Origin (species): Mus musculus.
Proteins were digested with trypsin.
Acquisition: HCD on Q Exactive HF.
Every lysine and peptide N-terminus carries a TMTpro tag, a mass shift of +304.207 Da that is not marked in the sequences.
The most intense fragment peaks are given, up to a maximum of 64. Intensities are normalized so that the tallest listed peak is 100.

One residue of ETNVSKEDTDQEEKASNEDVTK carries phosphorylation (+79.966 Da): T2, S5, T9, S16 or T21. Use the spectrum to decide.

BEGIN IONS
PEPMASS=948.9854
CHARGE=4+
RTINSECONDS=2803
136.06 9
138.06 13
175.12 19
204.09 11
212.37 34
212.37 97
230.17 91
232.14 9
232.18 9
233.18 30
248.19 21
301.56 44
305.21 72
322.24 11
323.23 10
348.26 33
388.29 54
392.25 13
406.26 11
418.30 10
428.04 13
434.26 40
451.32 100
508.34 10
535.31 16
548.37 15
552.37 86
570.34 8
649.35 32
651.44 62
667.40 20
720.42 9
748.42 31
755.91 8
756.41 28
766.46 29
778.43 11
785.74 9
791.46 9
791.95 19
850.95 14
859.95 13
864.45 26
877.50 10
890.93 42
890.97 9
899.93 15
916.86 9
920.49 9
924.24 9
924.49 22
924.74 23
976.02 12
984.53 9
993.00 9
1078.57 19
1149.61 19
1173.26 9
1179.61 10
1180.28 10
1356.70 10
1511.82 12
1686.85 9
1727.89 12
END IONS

Agreement with y2 at 552.37, y3 at 651.44 and y4 at 766.46 is found for S16 but not for T21. Agreement with b10++ at 864.45, b12++ at 993.00 and b10 at 1727.89 is found for S16 but not for T9. There is a fit between b8++ at 756.41, b10++ at 864.45 and b8 at 1511.82 and S16, and none between b8++ at 756.41, b10++ at 864.45 and b8 at 1511.82 and S5. site: S16 | peptide: ETNVSKEDTDQEEKAS(+79.97)NEDVTK.

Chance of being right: 0.99
Ion assignments: 305.21 is whole tag | 406.26 is a1 | 434.26 is b1 | 451.32 is y1 | 535.31 is b2 | 552.37 is y2 | 649.35 is b3 | 651.44 is y3 | 720.42 is a4 | 748.42 is b4 | 756.41 is b8++ | 766.46 is y4 | 778.43 is int(KEDT) | 791.46 is y9-H3PO4++ | 864.45 is b10++ | 877.50 is y5-H2O | 924.49 is p-H3PO4++++ | 924.74 is p-H3PO4++++ M+1 | 984.53 is y12-H3PO4++ | 993.00 is b12++ | 1078.57 is y7-H3PO4 | 1149.61 is y8-H3PO4 | 1511.82 is b8 | 1727.89 is b10